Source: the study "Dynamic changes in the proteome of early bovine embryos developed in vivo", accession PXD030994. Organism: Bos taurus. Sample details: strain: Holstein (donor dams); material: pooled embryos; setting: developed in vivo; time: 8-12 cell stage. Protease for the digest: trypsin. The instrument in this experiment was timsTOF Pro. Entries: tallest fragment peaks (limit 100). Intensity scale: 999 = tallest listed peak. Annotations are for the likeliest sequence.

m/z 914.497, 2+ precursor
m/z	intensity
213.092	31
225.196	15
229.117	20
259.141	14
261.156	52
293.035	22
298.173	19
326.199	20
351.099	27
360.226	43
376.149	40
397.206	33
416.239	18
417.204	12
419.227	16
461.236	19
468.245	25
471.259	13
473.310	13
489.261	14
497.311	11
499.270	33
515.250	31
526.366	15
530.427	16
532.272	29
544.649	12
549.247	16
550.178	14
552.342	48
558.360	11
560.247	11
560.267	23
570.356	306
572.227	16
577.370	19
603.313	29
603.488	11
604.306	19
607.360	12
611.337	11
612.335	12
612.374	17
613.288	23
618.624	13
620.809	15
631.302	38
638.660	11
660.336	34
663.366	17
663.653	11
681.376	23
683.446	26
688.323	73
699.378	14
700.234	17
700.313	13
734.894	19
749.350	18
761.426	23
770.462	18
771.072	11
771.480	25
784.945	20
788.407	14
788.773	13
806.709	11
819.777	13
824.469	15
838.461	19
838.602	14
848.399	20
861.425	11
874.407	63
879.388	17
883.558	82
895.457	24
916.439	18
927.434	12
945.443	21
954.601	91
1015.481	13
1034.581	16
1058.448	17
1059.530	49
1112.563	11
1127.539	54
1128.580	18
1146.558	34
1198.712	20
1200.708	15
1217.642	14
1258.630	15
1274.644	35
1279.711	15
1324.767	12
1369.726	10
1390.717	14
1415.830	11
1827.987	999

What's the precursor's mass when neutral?
Neutral mass: 1826.979 Da; formula: (m/z − 1.00728) × 2.

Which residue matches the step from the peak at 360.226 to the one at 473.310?
Observed difference: 113.084. Matching residue: leucine or isoleucine (L/I). Residue mass: 113.084.

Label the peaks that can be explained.
261.156 y2 | 360.226 y3 | 473.310 y4 | 570.356 y5 | 683.446 y6 | 770.462 y7 | 883.558 y8 | 954.601 y9 | 376.149 b3 | 560.267 b5 | 631.302 b6 | 688.323 b7 | 874.407 b8 | 945.443 b9 | 1258.630 b12 | 824.469 y16-NH3++ | 613.288 b6-H2O | 927.434 b9-H2O | 1127.539 b11-H2O | 532.272 a5 | 603.313 a6 | 660.336 a7 | 1827.987 precursor | 298.173 internal-SIP | 397.206 internal-PDLA | 468.245 internal-PDLAA

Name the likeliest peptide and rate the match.
YPDLAAGWALSIPLVNK [99%]

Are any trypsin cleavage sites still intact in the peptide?
Count: 0.

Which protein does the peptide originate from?
Beta-1,3-glucosyltransferase (B3GLCT, A0AAA9TL60), residues 184 to 200.

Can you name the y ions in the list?
y2, y3, y4, y5, y6, y7, y8 and y9.

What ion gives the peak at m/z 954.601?
The peak at m/z 954.601 is y9: the last 9 residues (ALSIPLVNK), charge 1+.